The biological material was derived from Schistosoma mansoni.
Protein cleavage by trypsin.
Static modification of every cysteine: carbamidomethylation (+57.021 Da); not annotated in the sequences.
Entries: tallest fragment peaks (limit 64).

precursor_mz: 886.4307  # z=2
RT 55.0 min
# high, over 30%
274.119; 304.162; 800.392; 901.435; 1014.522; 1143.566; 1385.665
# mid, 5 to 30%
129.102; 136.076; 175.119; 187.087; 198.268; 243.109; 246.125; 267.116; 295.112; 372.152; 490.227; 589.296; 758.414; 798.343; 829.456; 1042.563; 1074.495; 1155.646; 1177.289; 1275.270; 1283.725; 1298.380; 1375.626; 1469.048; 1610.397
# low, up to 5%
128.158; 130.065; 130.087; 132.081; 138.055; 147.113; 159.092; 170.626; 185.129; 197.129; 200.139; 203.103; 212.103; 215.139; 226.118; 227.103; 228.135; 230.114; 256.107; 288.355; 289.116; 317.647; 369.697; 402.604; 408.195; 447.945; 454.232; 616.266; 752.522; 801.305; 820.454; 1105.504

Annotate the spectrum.
  159.092 W immonium
  175.119 y1
  197.129 LT-H2O internal
  200.139 IN-CO internal
  212.103 PN internal
  215.139 LT internal
  228.135 IN internal
  243.109 NQ internal
  246.125 a2
  256.107 b2-H2O
  274.119 b2
  304.162 y2
  372.152 NQE internal
  490.227 y4
  589.296 y5
  800.392 y7
  901.435 y8
  1014.522 y9
  1143.566 y10
  1385.665 y12

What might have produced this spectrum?
1. SWINQELTPNVADER [probable, 90%]
Apparently also in the isolation window: SSNLSQLNVALQDVQR (2+, m/z 886.47): b3 289.116, y6 758.414, y7 829.456, y9 1042.563, y10 1155.646